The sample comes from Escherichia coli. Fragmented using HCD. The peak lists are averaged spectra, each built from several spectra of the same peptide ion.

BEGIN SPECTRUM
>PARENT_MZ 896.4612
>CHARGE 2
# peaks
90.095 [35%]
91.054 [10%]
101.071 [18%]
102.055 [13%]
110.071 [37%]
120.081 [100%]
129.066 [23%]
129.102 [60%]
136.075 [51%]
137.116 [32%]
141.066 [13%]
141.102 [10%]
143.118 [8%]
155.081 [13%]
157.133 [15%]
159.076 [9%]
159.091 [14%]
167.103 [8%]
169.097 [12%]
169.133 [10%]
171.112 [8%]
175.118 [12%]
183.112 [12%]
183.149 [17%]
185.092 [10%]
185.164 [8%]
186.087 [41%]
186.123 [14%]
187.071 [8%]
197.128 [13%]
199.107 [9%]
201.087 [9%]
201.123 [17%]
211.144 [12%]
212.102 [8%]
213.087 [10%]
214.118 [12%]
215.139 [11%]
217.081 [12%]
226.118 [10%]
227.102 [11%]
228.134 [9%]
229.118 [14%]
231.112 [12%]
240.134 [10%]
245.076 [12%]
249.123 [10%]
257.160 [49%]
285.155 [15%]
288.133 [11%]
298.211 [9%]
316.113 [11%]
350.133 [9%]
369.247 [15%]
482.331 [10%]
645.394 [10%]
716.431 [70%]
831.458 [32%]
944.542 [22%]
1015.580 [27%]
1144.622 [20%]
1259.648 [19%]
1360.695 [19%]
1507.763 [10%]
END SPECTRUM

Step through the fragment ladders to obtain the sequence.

The neutral mass calculated from the precursor m/z 896.4612 and charge 2+ is 1790.908 Da.

y series, read from the C-terminus, beginning at water plus a proton (19.018):
y? 298.211: +279.193 = an unread stretch
y? 369.247: +71.036 = A
y? 482.331: +113.084 = L/I
y? 645.394: +163.063 = Y
y? 716.431: +71.037 = A
y? 831.458: +115.027 = D
y? 944.542: +113.084 = L/I
y? 1015.580: +71.038 = A
y? 1144.622: +129.042 = E
y? 1259.648: +115.026 = D
y? 1360.695: +101.047 = T
y? 1507.763: +147.068 = F
The last y ion falls 284.15 short of MH+, which corresponds to tentatively Q + R, order unknown

Reading from the N-terminal end, the b series starts at a proton (1.007):
b? 129.066: +128.059 = tentatively Q, or A + G, order unknown
b? 186.087: +57.021 = G
b? 285.155: +99.068 = V

From these steps alone: {128.059}GVFTDEALDAYLA{279.193}. I and L are not distinguished.

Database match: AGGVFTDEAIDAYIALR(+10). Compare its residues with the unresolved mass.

The gap of 128.059 is AG, calculated 128.059.
The gap of 279.193 is LR(+10), calculated 279.193.
Total: 1790.908 Da calculated, 1790.908 Da from the precursor.

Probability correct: 99%
Labelled peaks: y2 at 298.211; y3 at 369.247; y4 at 482.331; y5 at 645.394; y6 at 716.431; y7 at 831.458; y8 at 944.542; y9 at 1015.580; y10 at 1144.622; y11 at 1259.648; y12 at 1360.695; y13 at 1507.763; b2 at 129.066; b3 at 186.087; b4 at 285.155; a2 at 101.071; a4 at 257.160; int DA-CO at 159.076; int DA at 187.071; int EA at 201.087; int ID-CO at 201.123; int GGV at 214.118; int TD at 217.081; int ID at 229.118; int FT-H2O at 231.112; int DE at 245.076; int FT at 249.123; int DEA at 316.113; int DAY at 350.133; Imm-E at 102.055; Imm-F at 120.081; Imm-Y at 136.075